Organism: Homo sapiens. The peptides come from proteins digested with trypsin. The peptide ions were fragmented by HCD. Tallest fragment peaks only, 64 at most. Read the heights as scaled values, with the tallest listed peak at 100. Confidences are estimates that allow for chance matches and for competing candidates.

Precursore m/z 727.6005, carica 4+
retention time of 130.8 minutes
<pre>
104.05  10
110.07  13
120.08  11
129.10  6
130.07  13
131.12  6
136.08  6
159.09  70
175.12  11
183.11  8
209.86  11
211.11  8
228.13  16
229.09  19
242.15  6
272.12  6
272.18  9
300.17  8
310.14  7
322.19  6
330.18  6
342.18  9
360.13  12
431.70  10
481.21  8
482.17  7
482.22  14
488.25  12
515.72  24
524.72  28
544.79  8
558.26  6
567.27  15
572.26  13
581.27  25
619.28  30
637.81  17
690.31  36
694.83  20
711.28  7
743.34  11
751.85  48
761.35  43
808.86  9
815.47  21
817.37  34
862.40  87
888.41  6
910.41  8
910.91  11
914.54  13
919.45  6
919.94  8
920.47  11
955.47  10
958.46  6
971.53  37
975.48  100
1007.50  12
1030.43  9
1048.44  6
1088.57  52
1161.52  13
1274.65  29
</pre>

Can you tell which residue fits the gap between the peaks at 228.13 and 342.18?
A difference of 114.05 is observed; it matches asparagine (N), residue mass 114.04.

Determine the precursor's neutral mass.
Neutral mass: 2906.373 Da; formula: (m/z − 1.00728) × 4.

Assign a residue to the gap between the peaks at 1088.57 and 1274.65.
The two peaks differ by 186.08; this matches tryptophan (W), residue mass 186.08.

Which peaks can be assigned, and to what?
104.05 = Imm-M | 110.07 = Imm-H | 120.08 = Imm-F | 159.09 = Imm-W | 175.12 = y(1) | 211.11 = b(2)-NH3 | 228.13 = b(2) | 229.09 = internal NN | 272.18 = internal WI-CO | 300.17 = internal WI | 310.14 = y(4)++ | 322.19 = y(2) | 342.18 = b(3) | 360.13 = internal NNM | 431.70 = y(7)++ | 481.21 = b(9)++ | 482.22 = y(3) | 488.25 = y(8)++ | 515.72 = b(10)-H2O++ | 524.72 = b(10)++ | 544.79 = y(9)++ | 572.26 = b(11)-H2O++ | 581.27 = b(11)++ | 619.28 = y(4) | 637.81 = b(12)++ | 690.31 = y(5) | 694.83 = b(13)++ | 743.34 = b(14)-NH3++ | 751.85 = b(14)++ | 761.35 = y(6) | 808.86 = b(15)-NH3++ | 817.37 = b(15)++ | 862.40 = y(7) | 910.41 = b(16)++ | 910.91 = b(16)++ M+1 | 958.46 = y(8)-NH3 | 975.48 = y(8) | 1030.43 = b(10)-H2O | 1048.44 = b(10) | 1088.57 = y(9) | 1161.52 = b(11) | 1274.65 = y(10)

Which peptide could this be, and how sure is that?
LNNAHHC[+57.0215]GGSLINNMWILTAAHC[+57.0215]FR (confidence 0.99)

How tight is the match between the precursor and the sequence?
m/z calculated: 727.5983. Resulting error: +3.1 ppm.